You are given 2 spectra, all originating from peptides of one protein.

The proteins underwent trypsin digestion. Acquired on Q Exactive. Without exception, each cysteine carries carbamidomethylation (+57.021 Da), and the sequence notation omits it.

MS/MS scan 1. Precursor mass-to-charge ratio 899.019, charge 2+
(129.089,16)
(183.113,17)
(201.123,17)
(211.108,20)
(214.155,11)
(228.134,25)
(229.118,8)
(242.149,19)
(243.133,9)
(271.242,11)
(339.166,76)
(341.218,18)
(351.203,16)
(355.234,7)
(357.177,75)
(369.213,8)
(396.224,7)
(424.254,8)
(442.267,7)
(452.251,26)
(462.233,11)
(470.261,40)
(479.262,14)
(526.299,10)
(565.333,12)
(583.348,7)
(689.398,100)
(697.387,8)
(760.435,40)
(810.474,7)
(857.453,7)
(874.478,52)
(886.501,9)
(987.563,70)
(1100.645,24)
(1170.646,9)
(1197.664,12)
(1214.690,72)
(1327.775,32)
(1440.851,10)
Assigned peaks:
* 351.203 = y3
* 479.262 = y4
* 689.398 = y6
* 760.435 = y7
* 874.478 = y8
* 987.563 = y9
* 1100.645 = y10
* 1214.690 = y11
* 1327.775 = y12
* 1440.851 = y13
* 229.118 = b2
* 357.177 = b3
* 470.261 = b4
* 583.348 = b5
* 697.387 = b6
* 810.474 = b7
* 462.233 = y4-17
* 857.453 = y8-17
* 1197.664 = y11-17
* 211.108 = b2-18
* 339.166 = b3-18
* 452.251 = b4-18
* 565.333 = b5-18
* 201.123 = a2
* 442.267 = a4
* 214.155 = internal-QL-28
* 228.134 = internal-VQ
* 242.149 = internal-QL
* 341.218 = internal-VQL
* 355.234 = internal-QLI
* 396.224 = internal-INAP
Interpretation: EVQLINIINAPLQGFK, 99%

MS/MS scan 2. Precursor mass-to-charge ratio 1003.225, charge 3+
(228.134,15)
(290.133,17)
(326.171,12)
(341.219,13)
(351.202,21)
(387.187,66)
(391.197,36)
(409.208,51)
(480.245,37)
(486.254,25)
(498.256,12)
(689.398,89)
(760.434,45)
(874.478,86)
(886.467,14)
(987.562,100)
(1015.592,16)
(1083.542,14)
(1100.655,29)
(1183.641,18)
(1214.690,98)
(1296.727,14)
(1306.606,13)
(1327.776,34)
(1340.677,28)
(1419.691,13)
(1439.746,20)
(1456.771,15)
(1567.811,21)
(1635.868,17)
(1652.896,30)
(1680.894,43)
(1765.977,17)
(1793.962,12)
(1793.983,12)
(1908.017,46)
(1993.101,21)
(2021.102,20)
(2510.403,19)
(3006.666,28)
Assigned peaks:
* 351.202 = y3
* 689.398 = y6
* 760.434 = y7
* 874.478 = y8
* 987.562 = y9
* 1100.655 = y10
* 1214.690 = y11
* 1327.776 = y12
* 2510.403 = y22
* 326.171 = b3
* 498.256 = b5
* 1083.542 = b10
* 1340.677 = b12
* 1439.746 = b13
* 1567.811 = b14
* 1680.894 = b15
* 1793.983 = b16
* 1908.017 = b17
* 2021.102 = b18
* 409.208 = b4-18
* 480.245 = b5-18
* 1652.896 = a15
* 1765.977 = a16
* 1993.101 = a18
* 228.134 = internal-NL
* 341.219 = internal-VQL
Interpretation: (pyro)-QITTASDNLRKEVQLINIINAPLQGFK, 99%

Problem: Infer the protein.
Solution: Uncharacterized protein (LOC112291799, A0A2K1JIX3, Physcomitrium patens).

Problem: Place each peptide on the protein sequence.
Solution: QITTASDNLRKEVQLINIINAPLQGFK (208-234), EVQLINIINAPLQGFK (219-234).

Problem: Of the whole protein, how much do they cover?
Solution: Sequence coverage: 27/543 residues, 5%.